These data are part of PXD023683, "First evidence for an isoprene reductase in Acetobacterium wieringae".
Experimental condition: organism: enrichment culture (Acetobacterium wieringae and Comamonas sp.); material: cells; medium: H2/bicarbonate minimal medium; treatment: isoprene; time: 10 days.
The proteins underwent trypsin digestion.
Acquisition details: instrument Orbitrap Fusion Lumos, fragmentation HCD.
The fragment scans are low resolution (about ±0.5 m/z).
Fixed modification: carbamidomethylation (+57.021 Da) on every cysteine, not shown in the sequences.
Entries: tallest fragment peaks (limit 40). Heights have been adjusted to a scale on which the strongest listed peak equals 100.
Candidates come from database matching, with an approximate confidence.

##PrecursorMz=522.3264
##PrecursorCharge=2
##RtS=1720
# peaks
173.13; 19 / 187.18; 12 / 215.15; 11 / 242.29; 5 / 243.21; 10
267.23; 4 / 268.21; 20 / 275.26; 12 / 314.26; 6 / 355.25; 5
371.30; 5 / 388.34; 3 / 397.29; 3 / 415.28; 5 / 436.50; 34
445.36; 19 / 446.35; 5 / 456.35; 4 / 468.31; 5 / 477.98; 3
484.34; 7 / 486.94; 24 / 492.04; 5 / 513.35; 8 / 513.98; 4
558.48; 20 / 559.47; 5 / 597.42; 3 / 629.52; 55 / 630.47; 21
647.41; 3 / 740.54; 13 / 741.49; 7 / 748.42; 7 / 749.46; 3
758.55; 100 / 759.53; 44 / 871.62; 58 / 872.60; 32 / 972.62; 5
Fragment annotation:
275.26 y2 +KK
388.34 y3 +L
445.36 y4 +G
558.48 y5 +L
629.52 y6 +A
758.55 y7 +E
871.62 y8 +I
436.50 y8^2+
972.62 y9 +T
486.94 y9^2+
173.13 b2 +AT
415.28 b4 +IE
371.30 y3-NH3
740.54 y7-H2O
268.21 b3-H2O
397.29 b4-H2O
468.31 b5-H2O
513.35 precursor-H2O^2+
446.35 y4 isotope
559.47 y5 isotope
630.47 y6 isotope
759.53 y7 isotope
872.60 y8 isotope
Best hit: ATIEALGLKK
Certainty: firm
PTMs: none
Bonds covered: 8 of 9
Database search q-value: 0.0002
Observed mass: 1042.638 Da
Residues the ladder does not order: none